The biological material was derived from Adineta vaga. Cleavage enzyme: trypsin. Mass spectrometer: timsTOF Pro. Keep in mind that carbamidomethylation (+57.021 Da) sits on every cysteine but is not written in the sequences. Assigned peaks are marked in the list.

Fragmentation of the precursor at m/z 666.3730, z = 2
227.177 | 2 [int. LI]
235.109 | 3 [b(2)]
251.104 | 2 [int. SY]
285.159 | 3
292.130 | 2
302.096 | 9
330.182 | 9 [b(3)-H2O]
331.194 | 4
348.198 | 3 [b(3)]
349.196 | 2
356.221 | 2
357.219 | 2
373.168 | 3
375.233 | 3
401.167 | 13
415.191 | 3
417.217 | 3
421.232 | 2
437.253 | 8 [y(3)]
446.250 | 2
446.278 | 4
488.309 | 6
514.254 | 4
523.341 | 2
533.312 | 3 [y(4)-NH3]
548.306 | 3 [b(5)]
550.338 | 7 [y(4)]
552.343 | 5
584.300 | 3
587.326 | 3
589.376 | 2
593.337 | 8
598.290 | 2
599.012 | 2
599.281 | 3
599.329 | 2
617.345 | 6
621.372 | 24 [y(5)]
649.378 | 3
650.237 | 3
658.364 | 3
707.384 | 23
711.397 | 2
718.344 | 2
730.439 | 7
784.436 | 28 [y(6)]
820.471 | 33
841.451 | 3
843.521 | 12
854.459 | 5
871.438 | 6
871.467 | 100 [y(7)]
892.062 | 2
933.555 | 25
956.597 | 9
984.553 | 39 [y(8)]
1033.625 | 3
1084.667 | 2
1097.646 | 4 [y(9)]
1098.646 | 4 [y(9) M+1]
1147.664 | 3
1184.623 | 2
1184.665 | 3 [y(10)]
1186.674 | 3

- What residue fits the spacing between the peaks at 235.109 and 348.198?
  A difference of 113.089 is observed; it matches leucine or isoleucine (L/I), residue mass 113.084.

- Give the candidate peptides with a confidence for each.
  FSLISYALYVR (prob. 0.99)

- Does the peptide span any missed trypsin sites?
  None were missed.

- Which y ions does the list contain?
  y3, y4, y5, y6, y7, y8, y9 and y10.

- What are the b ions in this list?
  b2, b3 and b5.

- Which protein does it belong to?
  Uncharacterized protein (KXQ929_LOCUS16433, A0A819AWB2, Adineta steineri), residues 1683 to 1693; number of other genes with the same peptide: 17.